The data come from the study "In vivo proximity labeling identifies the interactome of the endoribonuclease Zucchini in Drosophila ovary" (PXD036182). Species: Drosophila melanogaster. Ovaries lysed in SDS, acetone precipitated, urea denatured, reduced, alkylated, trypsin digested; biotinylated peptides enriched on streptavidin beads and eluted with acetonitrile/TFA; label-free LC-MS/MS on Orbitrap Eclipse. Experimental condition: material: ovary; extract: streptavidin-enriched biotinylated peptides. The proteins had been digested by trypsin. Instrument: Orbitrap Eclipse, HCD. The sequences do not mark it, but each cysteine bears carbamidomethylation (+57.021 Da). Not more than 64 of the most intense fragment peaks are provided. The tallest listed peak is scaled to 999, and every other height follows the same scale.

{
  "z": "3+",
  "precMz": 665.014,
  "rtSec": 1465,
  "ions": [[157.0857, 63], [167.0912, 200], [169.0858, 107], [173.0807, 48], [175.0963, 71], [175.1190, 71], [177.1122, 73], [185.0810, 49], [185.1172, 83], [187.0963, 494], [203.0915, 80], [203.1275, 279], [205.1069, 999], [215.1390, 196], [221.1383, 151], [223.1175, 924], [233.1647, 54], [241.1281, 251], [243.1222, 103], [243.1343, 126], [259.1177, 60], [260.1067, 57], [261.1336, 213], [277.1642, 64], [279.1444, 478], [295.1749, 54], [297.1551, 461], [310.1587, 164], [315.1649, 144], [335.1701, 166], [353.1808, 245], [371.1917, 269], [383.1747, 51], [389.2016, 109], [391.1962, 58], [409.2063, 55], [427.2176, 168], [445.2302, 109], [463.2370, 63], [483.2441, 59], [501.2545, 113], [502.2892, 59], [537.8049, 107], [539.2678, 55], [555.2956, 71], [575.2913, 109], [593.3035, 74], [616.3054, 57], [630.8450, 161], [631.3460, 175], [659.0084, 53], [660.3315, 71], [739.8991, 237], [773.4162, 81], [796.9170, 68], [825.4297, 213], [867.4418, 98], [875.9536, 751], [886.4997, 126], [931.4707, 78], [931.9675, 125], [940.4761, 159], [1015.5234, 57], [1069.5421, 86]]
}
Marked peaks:
ion	m/z
y16(2+)	875.95
y13(2+)	739.90
y15(2+)	825.43
a2	215.14
y11(2+) 13C	631.35
y11(2+)	630.85
y17(2+)	940.48
b2	243.13
y17-NH3(2+)	931.97
y10(2+)	537.80
y16-NH3(2+)	867.44
y17-H2O(2+)	931.47
y1	175.12
y14(2+)	796.92
y9(2+)	502.29
precursor-H2O(3+)	659.01
Sequence: LETGNFAWASEGVARKTR
Assignment confidence: 0.99
Competing matches: none
Mods: none | Elemental formula: C87H137N27O27 | Theoretical neutral mass: 1992.0177 Da | Share of listed intensity explained: 25% | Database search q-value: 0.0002 | Taxon: Drosophila melanogaster | Residues whose order the peaks leave open: F6-A7, S10-T17